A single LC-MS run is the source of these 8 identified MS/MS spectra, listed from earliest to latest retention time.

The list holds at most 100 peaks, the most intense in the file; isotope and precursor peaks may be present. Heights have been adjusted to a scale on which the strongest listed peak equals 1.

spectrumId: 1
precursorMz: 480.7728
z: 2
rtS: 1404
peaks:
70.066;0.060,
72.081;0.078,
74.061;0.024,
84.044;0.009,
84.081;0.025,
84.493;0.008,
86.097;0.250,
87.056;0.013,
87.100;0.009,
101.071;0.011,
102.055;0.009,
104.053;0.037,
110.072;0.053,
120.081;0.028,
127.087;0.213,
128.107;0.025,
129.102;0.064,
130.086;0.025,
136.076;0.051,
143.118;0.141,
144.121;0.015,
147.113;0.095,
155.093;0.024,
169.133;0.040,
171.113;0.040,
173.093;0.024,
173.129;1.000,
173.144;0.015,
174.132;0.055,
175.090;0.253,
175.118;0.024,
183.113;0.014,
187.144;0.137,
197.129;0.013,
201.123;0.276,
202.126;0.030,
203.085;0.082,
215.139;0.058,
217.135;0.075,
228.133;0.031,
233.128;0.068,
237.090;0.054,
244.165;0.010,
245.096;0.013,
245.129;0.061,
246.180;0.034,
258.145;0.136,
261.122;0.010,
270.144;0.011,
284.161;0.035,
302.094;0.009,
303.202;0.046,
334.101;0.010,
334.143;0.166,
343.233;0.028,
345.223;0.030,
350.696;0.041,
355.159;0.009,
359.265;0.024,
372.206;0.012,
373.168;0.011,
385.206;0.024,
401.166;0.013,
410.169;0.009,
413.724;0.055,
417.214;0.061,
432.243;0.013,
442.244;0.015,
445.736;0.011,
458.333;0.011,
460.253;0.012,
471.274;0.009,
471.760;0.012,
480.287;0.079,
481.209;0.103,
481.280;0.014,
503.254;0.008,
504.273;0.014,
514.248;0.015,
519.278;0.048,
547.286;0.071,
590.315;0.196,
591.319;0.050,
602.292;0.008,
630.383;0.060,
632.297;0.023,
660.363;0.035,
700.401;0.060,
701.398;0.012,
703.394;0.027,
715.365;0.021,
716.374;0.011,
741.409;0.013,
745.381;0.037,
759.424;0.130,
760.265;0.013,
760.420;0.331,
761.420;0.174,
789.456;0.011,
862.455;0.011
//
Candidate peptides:
  SLGIASEGVK, confident, 99%
Mods: none
Chemical formula: C41H73N11O15
Explained intensity: 53%
Bond coverage: 8 of 9
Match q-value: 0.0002
Precursor neutral mass: 959.531 Da
Peak identities: 72.08 V immonium, 84.04 E-18 immonium, 84.08 K-17 immonium, 86.10 L/I immonium, 87.10 L/I immonium 13C, 102.06 E immonium, 129.10 y1-18, 130.09 y1-17, 143.12 internal-LG-28, 144.12 internal-LG-28 13C, 147.11 y1, 171.11 internal-LG, 173.13 a2, 174.13 a2 13C, 183.11 b2-18, 201.12 b2, 202.13 b2 13C, 246.18 y2, 258.15 b3, 303.20 y3, 432.24 y4, 519.28 y5, 590.32 y6, 591.32 y6 13C, 703.39 y7, 715.37 b8, 716.37 b8 13C, 760.42 y8, 761.42 y8 13C
Probably co-isolated: AMEGDVIVK (2+), giving 203.09 b2, 359.27 y3, 458.33 y4, 630.38 y6, 759.42 y7

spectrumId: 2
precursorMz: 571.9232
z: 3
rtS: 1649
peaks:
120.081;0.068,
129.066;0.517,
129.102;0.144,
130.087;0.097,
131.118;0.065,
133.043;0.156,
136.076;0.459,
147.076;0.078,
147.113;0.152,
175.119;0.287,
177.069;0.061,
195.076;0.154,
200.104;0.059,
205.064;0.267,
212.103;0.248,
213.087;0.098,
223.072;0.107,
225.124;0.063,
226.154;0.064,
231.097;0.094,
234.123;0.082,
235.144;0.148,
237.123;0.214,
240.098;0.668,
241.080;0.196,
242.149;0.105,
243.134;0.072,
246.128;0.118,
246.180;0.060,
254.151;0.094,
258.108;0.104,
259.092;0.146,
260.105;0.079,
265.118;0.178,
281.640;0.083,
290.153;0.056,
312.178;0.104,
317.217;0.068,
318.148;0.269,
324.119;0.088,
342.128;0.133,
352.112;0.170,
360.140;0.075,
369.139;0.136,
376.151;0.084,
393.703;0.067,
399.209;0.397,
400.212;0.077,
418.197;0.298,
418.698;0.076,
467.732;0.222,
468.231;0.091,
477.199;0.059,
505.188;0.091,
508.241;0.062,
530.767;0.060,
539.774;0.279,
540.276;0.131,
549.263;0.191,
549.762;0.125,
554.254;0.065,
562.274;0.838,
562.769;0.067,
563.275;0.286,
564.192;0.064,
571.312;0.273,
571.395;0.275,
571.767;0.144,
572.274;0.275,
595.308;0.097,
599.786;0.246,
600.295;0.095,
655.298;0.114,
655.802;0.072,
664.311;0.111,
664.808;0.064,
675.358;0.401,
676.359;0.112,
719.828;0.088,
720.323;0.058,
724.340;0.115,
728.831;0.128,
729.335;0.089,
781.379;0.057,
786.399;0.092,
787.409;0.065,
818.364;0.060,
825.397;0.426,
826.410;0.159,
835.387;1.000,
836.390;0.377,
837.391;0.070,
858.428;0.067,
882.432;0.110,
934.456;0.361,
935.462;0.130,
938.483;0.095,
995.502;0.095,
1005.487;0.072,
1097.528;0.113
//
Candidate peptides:
  EQEETYVC(+57.02)IYSHR, confident, 99%
Mods: carbamidomethylation on C8
Chemical formula: C73H108N20O26S
Explained intensity: 57%
Bond coverage: 11 of 12
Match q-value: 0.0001
Precursor neutral mass: 1712.748 Da
Peak identities: 133.04 C(cam) immonium, 136.08 Y immonium, 175.12 y1, 213.09 internal-ET-18, 231.10 internal-ET, 237.12 internal-TY-28, 240.10 b2-18, 241.08 b2-17, 258.11 b2, 259.09 internal-EE, 260.11 internal-VC(+57.02), 265.12 internal-TY, 281.64 y4^2, 312.18 y2, 342.13 internal-EET-18, 360.14 internal-EET, 369.14 b3-18, 399.21 y3, 400.21 y3 13C, 418.20 y6^2, 418.70 y6^2 13C, 467.73 y7^2, 468.23 y7^2 13C, 549.26 y8^2, 549.76 y8^2 13C, 562.27 y4, 563.28 y4 13C, 599.79 y9^2, 655.30 y10-18^2, 655.80 y10-18^2 13C, 664.31 y10^2, 664.81 y10^2 13C, 675.36 y5, 676.36 y5 13C, 719.83 y11-18^2, 720.32 y11-18^2 13C, 728.83 y11^2, 729.34 y11^2 13C, 818.36 y6-17, 835.39 y6, 836.39 y6 13C, 837.39 y6 13C2, 934.46 y7, 935.46 y7 13C, 1097.53 y8

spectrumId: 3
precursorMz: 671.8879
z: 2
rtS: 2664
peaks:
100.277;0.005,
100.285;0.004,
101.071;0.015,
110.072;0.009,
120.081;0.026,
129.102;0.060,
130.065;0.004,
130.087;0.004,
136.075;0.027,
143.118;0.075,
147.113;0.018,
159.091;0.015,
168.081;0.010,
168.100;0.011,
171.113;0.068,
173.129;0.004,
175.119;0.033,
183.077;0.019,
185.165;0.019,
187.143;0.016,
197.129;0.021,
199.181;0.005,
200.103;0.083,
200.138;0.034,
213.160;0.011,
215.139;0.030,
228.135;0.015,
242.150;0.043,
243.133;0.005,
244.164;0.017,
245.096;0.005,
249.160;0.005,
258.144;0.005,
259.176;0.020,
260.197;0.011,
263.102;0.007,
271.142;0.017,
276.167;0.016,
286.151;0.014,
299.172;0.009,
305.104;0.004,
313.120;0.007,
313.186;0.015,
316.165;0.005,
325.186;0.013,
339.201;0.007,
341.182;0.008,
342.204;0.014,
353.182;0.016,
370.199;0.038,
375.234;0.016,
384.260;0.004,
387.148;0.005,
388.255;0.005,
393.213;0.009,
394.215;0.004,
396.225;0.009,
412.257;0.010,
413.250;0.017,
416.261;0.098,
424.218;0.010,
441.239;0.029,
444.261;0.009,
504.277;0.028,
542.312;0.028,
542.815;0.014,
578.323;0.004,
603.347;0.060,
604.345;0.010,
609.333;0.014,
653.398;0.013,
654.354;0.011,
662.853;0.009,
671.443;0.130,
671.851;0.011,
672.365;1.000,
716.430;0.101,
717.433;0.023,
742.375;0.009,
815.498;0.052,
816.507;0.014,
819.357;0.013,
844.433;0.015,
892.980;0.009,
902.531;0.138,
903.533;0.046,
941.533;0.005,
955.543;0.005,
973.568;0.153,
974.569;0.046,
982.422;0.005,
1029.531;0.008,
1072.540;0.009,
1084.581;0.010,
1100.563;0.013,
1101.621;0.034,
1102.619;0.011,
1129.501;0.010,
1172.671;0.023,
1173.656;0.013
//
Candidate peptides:
  GIAQASVIVEVTR, confident, 99%
Mods: none
Chemical formula: C58H103N17O19
Explained intensity: 39%
Bond coverage: 11 of 12
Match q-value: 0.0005
Precursor neutral mass: 1341.761 Da
Peak identities: 101.07 Q immonium, 143.12 a2, 171.11 b2, 175.12 y1, 185.17 internal-VI-28, 200.10 internal-AQ, 213.16 internal-VI, 242.15 b3, 258.14 internal-ASV, 271.14 internal-AQA, 276.17 y2, 313.19 internal-IAQ, 342.20 internal-IVE, 353.18 b4-17, 375.23 y3, 424.22 b5-17, 504.28 y4, 542.31 y10-18^2, 542.82 y10-18^2 13C, 578.32 y11-17^2, 603.35 y5, 604.35 y5 13C, 609.33 b7-18, 716.43 y6, 717.43 y6 13C, 815.50 y7, 816.51 y7 13C, 902.53 y8, 903.53 y8 13C, 973.57 y9, 974.57 y9 13C, 1101.62 y10, 1102.62 y10 13C, 1172.67 y11

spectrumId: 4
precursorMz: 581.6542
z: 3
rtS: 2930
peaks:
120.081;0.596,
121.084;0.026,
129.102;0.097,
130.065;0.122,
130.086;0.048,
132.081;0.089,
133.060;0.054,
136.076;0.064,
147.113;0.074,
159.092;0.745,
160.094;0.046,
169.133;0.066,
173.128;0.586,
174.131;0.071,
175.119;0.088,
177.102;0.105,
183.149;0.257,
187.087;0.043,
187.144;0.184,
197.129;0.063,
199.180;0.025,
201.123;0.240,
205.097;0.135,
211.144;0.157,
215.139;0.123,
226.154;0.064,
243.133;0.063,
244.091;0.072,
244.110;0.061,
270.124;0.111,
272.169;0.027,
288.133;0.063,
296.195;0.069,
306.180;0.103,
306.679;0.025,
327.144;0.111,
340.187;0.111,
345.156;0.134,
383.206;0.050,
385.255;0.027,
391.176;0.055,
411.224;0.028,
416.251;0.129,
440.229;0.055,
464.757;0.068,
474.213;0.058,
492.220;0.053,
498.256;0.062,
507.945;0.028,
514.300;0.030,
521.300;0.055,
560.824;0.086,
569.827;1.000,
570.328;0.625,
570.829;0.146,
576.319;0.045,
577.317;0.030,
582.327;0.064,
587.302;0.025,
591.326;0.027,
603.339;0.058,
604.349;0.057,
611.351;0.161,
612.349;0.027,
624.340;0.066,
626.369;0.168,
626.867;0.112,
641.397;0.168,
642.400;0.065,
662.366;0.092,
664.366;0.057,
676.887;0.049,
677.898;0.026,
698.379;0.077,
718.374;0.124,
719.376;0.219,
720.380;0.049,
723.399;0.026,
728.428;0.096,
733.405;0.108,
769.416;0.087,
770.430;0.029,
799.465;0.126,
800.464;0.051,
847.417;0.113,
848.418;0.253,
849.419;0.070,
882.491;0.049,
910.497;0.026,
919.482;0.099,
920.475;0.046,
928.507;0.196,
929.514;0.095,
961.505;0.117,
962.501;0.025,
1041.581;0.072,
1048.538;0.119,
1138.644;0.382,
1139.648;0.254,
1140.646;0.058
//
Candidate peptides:
  FGWTIPIEASPKPTAK, confident, 99%
Mods: none
Chemical formula: C83H127N19O22
Explained intensity: 67%
Bond coverage: 11 of 15
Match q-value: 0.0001
Precursor neutral mass: 1741.941 Da
Peak identities: 120.08 F immonium, 121.08 F immonium 13C, 129.10 y1-18, 130.09 y1-17, 147.11 y1, 159.09 W immonium, 160.09 W immonium 13C, 177.10 a2, 183.15 internal-IP-28, 187.09 b2-18, 187.14 internal-TI-28, 197.13 internal-TI-18, 201.12 y2-17, 205.10 b2, 211.14 internal-IP, 215.14 internal-TI, 226.15 internal-PK, 243.13 internal-IE, 244.11 internal-GW, 270.12 internal-WT-18, 288.13 internal-WT, 327.14 internal-GWT-18, 340.19 internal-PIE, 345.16 internal-GWT, 391.18 b3, 411.22 internal-PIEA, 416.25 y4, 464.76 y9^2, 474.21 b4-18, 492.22 b4, 498.26 internal-PIEAS, 521.30 y10^2, 560.82 y11-18^2, 569.83 y11^2, 570.33 y11^2 13C, 570.83 y11^2 13C2, 587.30 b5-18, 626.37 y12^2, 626.87 y12^2 13C, 641.40 y6, 642.40 y6 13C, 676.89 y13^2, 728.43 y7, 799.47 y8, 800.46 y8 13C, 910.50 y9-18, 928.51 y9, 929.51 y9 13C, 1041.58 y10, 1138.64 y11, 1139.65 y11 13C, 1140.65 y11 13C2

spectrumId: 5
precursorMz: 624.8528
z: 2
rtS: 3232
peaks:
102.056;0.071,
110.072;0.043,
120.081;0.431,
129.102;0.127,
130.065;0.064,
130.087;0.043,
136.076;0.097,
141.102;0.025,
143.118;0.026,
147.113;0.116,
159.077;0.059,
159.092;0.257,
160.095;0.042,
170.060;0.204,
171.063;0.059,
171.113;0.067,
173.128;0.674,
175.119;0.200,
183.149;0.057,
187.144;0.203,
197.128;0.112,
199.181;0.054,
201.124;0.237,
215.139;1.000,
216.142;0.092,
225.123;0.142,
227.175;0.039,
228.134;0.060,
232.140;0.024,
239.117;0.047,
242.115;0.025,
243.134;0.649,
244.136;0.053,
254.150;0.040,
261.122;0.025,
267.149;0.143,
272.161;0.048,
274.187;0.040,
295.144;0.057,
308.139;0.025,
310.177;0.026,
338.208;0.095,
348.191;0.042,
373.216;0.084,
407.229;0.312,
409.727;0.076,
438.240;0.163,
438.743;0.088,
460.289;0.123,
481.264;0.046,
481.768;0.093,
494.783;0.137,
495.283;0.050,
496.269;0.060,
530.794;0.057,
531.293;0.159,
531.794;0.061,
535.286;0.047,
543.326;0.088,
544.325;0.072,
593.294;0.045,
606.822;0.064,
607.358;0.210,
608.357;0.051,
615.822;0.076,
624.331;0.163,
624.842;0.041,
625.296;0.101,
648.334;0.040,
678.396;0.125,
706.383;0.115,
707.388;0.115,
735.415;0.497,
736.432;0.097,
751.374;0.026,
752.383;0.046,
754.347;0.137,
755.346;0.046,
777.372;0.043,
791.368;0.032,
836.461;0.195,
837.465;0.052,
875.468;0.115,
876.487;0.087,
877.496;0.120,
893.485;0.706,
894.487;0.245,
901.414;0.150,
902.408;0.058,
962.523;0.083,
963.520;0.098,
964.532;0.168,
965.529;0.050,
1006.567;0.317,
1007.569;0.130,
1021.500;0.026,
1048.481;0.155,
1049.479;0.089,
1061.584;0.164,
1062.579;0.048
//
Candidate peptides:
  ELLGTGAFSVVR, confident, 99%
Mods: none
Chemical formula: C56H93N15O17
Explained intensity: 50%
Bond coverage: 9 of 11
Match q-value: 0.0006
Precursor neutral mass: 1247.691 Da
Peak identities: 102.06 a1, 120.08 F immonium, 143.12 internal-LG-28, 159.08 internal-GT, 171.11 internal-LG, 175.12 y1, 199.18 internal-LL-28, 215.14 a2, 216.14 a2 13C, 225.12 b2-18, 227.18 internal-LL, 243.13 b2, 244.14 b2 13C, 254.15 internal-LGT-18, 272.16 internal-LGT, 274.19 y2, 338.21 b3-18, 409.73 y8-18^2, 438.24 y9-18^2, 438.74 y9-18^2 13C, 460.29 y4, 494.78 y10-18^2, 495.28 y10-18^2 13C, 607.36 y5, 608.36 y5 13C, 678.40 y6, 735.42 y7, 836.46 y8, 837.47 y8 13C, 875.47 y9-18, 893.49 y9, 894.49 y9 13C, 1006.57 y10, 1007.57 y10 13C
Probably co-isolated: WPSGLYGLPTR (2+), giving 373.22 y3, 543.33 y5, 706.38 y6, 963.52 y9

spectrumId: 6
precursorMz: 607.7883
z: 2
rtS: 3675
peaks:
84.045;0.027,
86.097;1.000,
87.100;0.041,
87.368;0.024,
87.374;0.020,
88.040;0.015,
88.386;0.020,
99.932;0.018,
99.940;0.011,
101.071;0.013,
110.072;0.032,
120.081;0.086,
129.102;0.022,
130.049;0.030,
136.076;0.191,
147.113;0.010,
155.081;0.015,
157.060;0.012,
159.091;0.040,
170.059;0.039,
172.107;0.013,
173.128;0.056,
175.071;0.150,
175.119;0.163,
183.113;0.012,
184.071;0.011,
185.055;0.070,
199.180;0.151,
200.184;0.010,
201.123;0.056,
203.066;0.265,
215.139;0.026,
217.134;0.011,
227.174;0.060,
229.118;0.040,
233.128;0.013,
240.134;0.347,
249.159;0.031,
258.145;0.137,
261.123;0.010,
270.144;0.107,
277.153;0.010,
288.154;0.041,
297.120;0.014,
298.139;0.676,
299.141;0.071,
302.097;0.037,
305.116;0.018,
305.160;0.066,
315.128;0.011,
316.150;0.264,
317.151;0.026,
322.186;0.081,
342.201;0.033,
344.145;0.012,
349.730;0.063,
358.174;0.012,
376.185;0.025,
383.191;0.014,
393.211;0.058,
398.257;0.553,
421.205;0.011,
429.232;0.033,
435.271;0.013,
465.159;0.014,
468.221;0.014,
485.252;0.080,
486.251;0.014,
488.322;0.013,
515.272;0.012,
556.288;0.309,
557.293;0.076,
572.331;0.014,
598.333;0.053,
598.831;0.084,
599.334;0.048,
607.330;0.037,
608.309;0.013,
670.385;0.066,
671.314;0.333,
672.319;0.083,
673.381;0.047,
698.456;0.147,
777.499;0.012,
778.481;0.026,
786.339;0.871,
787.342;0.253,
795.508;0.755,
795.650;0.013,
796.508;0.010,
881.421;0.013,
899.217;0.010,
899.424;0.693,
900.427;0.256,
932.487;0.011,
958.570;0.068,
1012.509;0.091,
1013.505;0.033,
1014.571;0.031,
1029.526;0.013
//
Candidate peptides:
  DSLLDDAYFR, confident, 99%
Mods: none
Chemical formula: C54H79N13O19
Explained intensity: 67%
Bond coverage: 8 of 9
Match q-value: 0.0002
Precursor neutral mass: 1213.562 Da
Peak identities: 86.10 L/I immonium, 87.10 L/I immonium 13C, 88.04 a1, 120.08 F immonium, 136.08 Y immonium, 173.13 internal-SL-28, 175.07 a2, 175.12 y1, 183.11 internal-SL-18, 185.06 b2-18, 199.18 internal-LL-28, 200.18 internal-LL-28 13C, 201.12 internal-SL, 203.07 b2, 227.17 internal-LL, 229.12 internal-LD, 288.15 a3, 298.14 b3-18, 299.14 b3-18 13C, 302.10 internal-DDA, 305.16 y2-17, 316.15 b3, 317.15 b3 13C, 322.19 y2, 342.20 internal-LLD, 344.15 internal-LDD, 429.23 b4, 465.16 internal-DDAY, 468.22 y3-17, 485.25 y3, 486.25 y3 13C, 556.29 y4, 557.29 y4 13C, 671.31 y5, 672.32 y5 13C, 786.34 y6, 787.34 y6 13C, 881.42 y7-18, 899.42 y7, 900.43 y7 13C, 1012.51 y8, 1013.51 y8 13C
Probably co-isolated: GSLYPPLSLIR (2+), giving 258.15 b3, 421.21 b4, 488.32 y4, 698.46 y6, 795.51 y7, 958.57 y8

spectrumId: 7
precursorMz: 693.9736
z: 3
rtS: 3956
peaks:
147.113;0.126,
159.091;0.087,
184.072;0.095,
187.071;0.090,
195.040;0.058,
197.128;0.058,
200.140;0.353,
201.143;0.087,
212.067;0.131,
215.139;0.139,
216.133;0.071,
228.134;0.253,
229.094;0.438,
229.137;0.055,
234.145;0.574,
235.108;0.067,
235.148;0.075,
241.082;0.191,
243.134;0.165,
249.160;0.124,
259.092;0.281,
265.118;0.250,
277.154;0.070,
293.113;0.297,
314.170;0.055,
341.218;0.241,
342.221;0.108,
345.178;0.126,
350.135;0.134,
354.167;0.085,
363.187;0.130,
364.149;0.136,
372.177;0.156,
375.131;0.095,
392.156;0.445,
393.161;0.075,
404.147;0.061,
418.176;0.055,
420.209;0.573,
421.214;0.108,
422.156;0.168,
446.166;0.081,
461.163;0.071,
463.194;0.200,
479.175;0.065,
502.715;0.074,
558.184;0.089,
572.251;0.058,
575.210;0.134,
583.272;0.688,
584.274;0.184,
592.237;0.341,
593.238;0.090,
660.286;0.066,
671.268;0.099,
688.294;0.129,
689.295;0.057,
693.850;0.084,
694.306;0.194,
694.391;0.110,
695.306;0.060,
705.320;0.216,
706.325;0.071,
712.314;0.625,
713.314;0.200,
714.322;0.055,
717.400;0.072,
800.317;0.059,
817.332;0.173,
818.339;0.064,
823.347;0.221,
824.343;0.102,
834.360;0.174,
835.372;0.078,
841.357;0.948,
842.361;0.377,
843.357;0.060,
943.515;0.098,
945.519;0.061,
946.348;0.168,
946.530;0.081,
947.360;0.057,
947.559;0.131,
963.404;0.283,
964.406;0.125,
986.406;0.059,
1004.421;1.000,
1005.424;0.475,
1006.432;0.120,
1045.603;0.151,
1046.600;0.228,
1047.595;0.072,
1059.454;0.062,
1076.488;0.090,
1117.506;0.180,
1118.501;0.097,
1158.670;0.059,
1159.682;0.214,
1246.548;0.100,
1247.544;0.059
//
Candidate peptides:
  NNYAELEELYEEYGESK, confident, 99%
Mods: none
Chemical formula: C91H130N20O36
Explained intensity: 78%
Bond coverage: 15 of 16
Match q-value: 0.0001
Precursor neutral mass: 2078.899 Da
Peak identities: 147.11 y1, 187.07 internal-GE, 212.07 b2-17, 215.14 internal-EL-28, 216.13 y2-18, 229.09 b2, 234.15 y2, 235.11 internal-YA, 235.15 y2 13C, 241.08 internal-EE-18, 243.13 internal-EL, 249.16 internal-LY-28, 259.09 internal-EE, 265.12 internal-YE-28, 277.15 internal-LY, 293.11 internal-YE, 314.17 internal-AEL, 345.18 y3-18, 350.14 internal-EYG, 354.17 internal-ELE-18, 363.19 y3, 364.15 internal-YAE, 372.18 internal-ELE, 375.13 b3-17, 392.16 b3, 393.16 b3 13C, 404.15 internal-YEE-18, 420.21 y4, 421.21 y4 13C, 422.16 internal-YEE, 446.17 b4-17, 463.19 b4, 479.18 internal-EEYG, 502.72 y8^2, 575.21 b5-17, 583.27 y5, 584.27 y5 13C, 592.24 b5, 593.24 b5 13C, 688.29 y11^2, 705.32 b6, 706.33 b6 13C, 712.31 y6, 713.31 y6 13C, 714.32 y6 13C2, 817.33 b7-17, 818.34 b7-17 13C, 823.35 y7-18, 824.34 y7-18 13C, 834.36 b7, 841.36 y7, 842.36 y7 13C, 843.36 y7 13C2, 963.40 b8, 964.41 b8 13C, 986.41 y8-18, 1004.42 y8, 1005.42 y8 13C, 1006.43 y8 13C2, 1059.45 b9-17, 1076.49 b9, 1117.51 y9, 1118.50 y9 13C, 1246.55 y10, 1247.54 y10 13C

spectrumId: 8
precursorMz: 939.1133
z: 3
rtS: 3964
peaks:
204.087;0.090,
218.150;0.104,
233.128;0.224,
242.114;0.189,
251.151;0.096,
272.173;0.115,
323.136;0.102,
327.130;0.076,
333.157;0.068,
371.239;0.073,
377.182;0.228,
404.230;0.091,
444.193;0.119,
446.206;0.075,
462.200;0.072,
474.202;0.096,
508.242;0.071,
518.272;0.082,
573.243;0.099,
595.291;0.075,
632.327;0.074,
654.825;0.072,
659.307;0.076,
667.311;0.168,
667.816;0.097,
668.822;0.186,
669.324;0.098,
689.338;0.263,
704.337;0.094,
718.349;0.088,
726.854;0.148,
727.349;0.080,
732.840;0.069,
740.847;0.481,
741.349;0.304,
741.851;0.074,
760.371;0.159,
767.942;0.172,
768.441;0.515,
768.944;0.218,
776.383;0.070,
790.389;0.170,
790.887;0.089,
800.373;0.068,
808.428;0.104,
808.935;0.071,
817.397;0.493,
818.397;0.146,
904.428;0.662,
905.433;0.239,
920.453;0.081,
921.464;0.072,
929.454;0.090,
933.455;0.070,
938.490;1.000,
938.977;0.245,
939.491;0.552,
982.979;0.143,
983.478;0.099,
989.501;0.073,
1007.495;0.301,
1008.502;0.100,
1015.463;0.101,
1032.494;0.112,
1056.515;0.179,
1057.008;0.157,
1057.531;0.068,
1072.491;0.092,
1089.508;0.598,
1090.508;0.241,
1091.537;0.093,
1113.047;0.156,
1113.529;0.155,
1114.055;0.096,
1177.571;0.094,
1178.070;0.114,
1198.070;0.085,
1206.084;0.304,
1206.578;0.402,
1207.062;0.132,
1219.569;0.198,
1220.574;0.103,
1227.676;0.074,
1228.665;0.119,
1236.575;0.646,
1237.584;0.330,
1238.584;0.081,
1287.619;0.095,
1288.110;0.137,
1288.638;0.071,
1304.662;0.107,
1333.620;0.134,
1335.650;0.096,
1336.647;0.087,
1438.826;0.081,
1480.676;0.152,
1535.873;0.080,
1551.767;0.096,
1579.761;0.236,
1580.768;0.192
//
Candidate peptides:
  SGPYGELFRPDNFVFGQSGAGNNWAK, confident, 99%
Mods: none
Chemical formula: C128H179N35O38
Explained intensity: 62%
Bond coverage: 21 of 25
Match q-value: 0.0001
Precursor neutral mass: 2814.318 Da
Peak identities: 218.15 y2, 242.11 b3, 327.13 internal-PDN, 333.16 internal-FGQ, 404.23 y3, 444.19 b5-18, 462.20 b5, 474.20 internal-PDNF, 508.24 y10-17^2, 518.27 y4, 632.33 y5, 667.31 b12^2, 667.82 b12^2 13C, 689.34 y6, 704.34 b7, 740.85 b13^2, 741.35 b13^2 13C, 741.85 b13^2 13C2, 760.37 y7, 790.39 b14^2, 790.89 b14^2 13C, 800.37 y8-17, 817.40 y8, 818.40 y8 13C, 904.43 y9, 905.43 y9 13C, 982.98 y18^2, 983.48 y18^2 13C, 989.50 b9-18, 1007.50 b9, 1008.50 b9 13C, 1015.46 y10-17, 1032.49 y10, 1056.52 y19^2, 1057.01 y19^2 13C, 1072.49 y11-17, 1089.51 y11, 1090.51 y11 13C, 1113.05 y20^2, 1177.57 y21^2, 1178.07 y21^2 13C, 1206.08 y22^2, 1206.58 y22^2 13C, 1219.57 b11, 1220.57 b11 13C, 1236.58 y12, 1237.58 y12 13C, 1238.58 y12 13C2, 1287.62 y23^2, 1288.11 y23^2 13C, 1333.62 b12, 1335.65 y13, 1336.65 y13 13C, 1480.68 b13, 1551.77 a14, 1579.76 b14, 1580.77 b14 13C

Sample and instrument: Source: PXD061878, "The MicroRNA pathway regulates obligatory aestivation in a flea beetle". Species sampled: Psylliodes chrysocephalus. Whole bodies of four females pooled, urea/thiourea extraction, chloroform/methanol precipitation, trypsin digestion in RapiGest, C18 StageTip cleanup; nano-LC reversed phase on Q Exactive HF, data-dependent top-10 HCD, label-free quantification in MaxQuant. The sample: material: whole body, adult females (pool of 4). For digestion, trypsin was used. The data were collected using HCD fragmentation.